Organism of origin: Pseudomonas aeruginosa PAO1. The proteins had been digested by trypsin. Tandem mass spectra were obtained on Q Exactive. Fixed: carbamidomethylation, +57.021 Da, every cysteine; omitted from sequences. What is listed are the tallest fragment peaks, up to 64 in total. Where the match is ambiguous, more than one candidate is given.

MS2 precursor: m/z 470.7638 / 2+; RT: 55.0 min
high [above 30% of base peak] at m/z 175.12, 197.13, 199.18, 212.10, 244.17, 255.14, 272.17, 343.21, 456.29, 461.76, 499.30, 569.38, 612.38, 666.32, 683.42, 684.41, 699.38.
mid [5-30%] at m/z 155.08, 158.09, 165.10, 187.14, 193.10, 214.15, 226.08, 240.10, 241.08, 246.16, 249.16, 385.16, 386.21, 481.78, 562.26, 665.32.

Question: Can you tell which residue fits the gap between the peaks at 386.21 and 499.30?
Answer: The step is 113.09; leucine or isoleucine (L/I) has residue mass 113.08 and matches it.

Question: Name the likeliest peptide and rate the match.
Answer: QEALLNPR
P(correct): 99%

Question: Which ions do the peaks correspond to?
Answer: y1-NH3 158.09, y1 175.12, int NP 212.10, b2-H2O 240.10, b2-NH3 241.08, y2-NH3 255.14, y2 272.17, y3 386.21, p-H2O++ 461.76, y4 499.30, y5 612.38, y6 683.42

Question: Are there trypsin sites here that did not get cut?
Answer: It has none.

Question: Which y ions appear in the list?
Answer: y1, y2, y3, y4, y5 and y6.

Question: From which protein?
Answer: Probable transcriptional regulator (PA3699, Q9HXU1), residues 157 to 164.